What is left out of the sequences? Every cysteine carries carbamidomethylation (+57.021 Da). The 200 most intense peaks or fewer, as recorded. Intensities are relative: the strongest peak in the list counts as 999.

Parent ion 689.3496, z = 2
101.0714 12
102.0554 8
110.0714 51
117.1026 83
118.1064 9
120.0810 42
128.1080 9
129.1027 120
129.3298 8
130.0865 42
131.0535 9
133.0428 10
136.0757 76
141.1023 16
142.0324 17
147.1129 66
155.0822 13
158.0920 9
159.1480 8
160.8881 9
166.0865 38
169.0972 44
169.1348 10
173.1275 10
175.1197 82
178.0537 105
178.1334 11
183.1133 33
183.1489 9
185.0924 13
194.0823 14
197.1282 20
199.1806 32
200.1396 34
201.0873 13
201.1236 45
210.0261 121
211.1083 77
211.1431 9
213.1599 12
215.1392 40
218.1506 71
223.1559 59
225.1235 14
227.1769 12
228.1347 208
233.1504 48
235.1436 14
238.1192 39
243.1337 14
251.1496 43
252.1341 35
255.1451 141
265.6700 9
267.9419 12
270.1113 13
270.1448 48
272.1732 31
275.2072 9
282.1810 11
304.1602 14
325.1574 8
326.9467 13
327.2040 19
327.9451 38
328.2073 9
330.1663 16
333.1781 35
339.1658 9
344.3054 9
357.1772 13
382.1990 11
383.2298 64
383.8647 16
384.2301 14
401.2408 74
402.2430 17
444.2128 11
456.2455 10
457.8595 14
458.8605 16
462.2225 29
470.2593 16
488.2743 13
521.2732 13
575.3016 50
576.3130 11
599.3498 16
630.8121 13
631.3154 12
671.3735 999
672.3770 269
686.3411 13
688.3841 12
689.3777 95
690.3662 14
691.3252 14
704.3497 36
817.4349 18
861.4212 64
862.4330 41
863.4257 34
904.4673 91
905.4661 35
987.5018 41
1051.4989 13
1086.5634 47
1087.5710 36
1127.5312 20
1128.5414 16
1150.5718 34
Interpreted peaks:
ion	m/z
b2	228.1347
y1-H2O	129.1027
y8	904.4673
b2-NH3	211.1083
y2	218.1506
y1	147.1129
y5	575.3016
y2-NH3	201.1236
y1-NH3	130.0865
y9-CH4SO	987.5018
y6	704.3497
y3	333.1781
y8 13C	905.4661
y10	1150.5718
a2	200.1396
y4	462.2225
b3	327.2040
y7	817.4349
int(SLE)	330.1663
y9	1051.4989
y11-H2O++	630.8121
y6-H2O	686.3411
y11-H2O++ 13C	631.3154
imm(Q)	101.0714
y4-H2O	444.2128
b3 13C	328.2073
imm(E)	102.0554
Best candidate: VQVM[Oxidation]SLELEDAK
Est. probability: 0.99
Molecular formula: C58H100N14O22S
Calculated monoisotopic mass: 1376.6857 Da
Precursor error: -0.8 ppm
Backbone bonds with an ion: 10 of 11
Protein match: Dynein axonemal heavy chain 2 (DNAH2, Q9P225)
Protein's organism: Homo sapiens
Precursor neutral mass: 1376.685 Da
Residues the ladder does not order: V1-Q2

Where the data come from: Species: Homo sapiens. Sample conditions: material: ejaculated spermatozoa. The proteins had been digested by trypsin. Ion dissociation was performed by HCD.